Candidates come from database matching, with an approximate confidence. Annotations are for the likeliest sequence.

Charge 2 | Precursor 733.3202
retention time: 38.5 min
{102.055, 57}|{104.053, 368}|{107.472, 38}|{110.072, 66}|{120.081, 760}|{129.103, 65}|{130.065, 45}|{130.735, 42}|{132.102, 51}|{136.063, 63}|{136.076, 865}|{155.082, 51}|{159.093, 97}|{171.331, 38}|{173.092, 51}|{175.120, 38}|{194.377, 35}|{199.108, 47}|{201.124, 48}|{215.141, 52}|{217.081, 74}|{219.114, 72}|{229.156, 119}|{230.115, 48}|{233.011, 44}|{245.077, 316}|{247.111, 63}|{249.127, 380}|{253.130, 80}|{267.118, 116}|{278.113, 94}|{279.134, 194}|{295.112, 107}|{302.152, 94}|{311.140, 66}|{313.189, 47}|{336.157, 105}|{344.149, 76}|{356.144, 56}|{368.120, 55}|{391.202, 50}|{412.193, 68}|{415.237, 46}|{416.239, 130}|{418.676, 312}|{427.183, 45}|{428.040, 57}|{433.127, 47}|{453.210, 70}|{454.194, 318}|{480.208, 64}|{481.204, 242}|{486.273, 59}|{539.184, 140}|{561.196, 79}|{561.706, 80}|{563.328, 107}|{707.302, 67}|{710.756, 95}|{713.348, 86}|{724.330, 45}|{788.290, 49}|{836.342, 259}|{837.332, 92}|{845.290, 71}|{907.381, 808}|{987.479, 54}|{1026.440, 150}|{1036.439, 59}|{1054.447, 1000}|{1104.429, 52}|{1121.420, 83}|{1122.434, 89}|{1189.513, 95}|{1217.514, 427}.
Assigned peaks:
mz,ion
249.127,y2 +MV
412.193,y3 +Y
368.120,b3 +HDD
481.204,b4 +L
707.302,b6 +PE
836.342,b7 +E
418.676,b7++
907.381,b8 +A
454.194,b8++
1054.447,b9 +F
1217.514,b10 +Y
1036.439,b9-H2O
453.210,a4
1189.513,a10
219.114,int(AF)
267.118,int(YM-CO)
295.112,int(YM)
311.140,int(FY)
344.149,int(DDL)
356.144,int(PEE)
427.183,int(PEEA)
102.055,immonium E
104.053,immonium M
110.072,immonium H
120.081,immonium F
136.076,immonium Y
Plausible peptides: {"HDDLPEEAFYMV": "near certain"}
Modifications: none
Elemental formula: C66H92N14O22S
Matched intensity: 64%
Cleavages seen: 7 of 11
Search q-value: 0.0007
Order not shown by the fragments: H1-D3, P5-E6, M11-V12

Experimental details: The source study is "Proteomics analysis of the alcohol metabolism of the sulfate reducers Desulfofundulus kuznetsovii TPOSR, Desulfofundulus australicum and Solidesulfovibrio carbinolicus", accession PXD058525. Sample conditions: organism: Desulfofundulus kuznetsovii; strain: TPOSR; material: cells; genotype: wild type; treatment: electron donor: butanol; dose: 5 mM; medium: sulfate basal medium with cobalt and vitamin B12; time: mid-exponential phase; setting: 55 °C. Proteolytic enzyme: trypsin. Recorded with HCD fragmentation (instrument: Orbitrap Exploris 480).